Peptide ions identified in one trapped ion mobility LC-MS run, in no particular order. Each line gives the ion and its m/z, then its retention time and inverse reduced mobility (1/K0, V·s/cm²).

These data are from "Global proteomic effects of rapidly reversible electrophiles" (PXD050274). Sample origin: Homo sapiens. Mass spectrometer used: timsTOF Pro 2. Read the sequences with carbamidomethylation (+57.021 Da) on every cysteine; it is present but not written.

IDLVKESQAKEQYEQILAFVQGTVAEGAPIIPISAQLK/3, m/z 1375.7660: 53.8 min, 1/K0 1.225
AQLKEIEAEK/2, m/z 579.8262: 18.4 min, 1/K0 0.888
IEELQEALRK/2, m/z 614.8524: 24.9 min, 1/K0 0.929
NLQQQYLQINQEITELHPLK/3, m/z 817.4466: 41.5 min, 1/K0 1.046
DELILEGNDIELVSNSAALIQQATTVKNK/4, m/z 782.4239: 48.4 min, 1/K0 1.004
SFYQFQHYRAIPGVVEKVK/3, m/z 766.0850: 30.1 min, 1/K0 1.025
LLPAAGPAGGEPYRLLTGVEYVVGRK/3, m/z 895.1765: 42.5 min, 1/K0 1.152
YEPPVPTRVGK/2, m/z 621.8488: 22.7 min, 1/K0 0.916
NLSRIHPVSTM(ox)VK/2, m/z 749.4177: 19.2 min, 1/K0 1.026
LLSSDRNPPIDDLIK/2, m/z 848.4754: 33.2 min, 1/K0 1.118
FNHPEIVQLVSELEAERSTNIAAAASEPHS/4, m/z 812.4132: 43.0 min, 1/K0 1.042
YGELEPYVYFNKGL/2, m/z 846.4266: 42.1 min, 1/K0 1.078
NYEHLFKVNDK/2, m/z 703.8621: 23.5 min, 1/K0 0.991
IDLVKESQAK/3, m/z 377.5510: 20.4 min, 1/K0 0.710
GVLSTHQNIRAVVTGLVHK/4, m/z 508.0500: 30.3 min, 1/K0 0.793
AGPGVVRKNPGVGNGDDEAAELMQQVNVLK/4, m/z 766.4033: 36.0 min, 1/K0 0.997
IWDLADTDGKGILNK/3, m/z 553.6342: 35.1 min, 1/K0 0.869
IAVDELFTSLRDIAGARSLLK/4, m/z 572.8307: 48.6 min, 1/K0 0.854
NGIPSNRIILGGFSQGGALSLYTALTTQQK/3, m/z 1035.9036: 46.2 min, 1/K0 1.191
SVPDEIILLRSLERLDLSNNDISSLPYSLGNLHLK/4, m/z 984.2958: 50.6 min, 1/K0 1.152
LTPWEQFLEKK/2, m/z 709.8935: 38.3 min, 1/K0 1.014
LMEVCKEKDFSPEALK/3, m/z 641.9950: 27.2 min, 1/K0 0.901
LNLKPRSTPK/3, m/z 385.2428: 15.8 min, 1/K0 0.751
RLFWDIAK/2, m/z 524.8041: 34.0 min, 1/K0 0.872
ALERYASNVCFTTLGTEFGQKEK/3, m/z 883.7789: 33.6 min, 1/K0 1.118
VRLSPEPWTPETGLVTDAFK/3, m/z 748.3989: 40.5 min, 1/K0 0.909
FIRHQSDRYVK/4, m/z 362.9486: 13.4 min, 1/K0 0.714
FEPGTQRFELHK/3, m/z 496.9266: 23.4 min, 1/K0 0.762
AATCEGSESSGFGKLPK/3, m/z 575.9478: 22.7 min, 1/K0 0.885
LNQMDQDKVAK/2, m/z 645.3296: 15.7 min, 1/K0 0.954
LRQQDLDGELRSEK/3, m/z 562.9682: 20.9 min, 1/K0 0.855
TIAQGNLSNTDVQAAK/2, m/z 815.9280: 22.8 min, 1/K0 1.044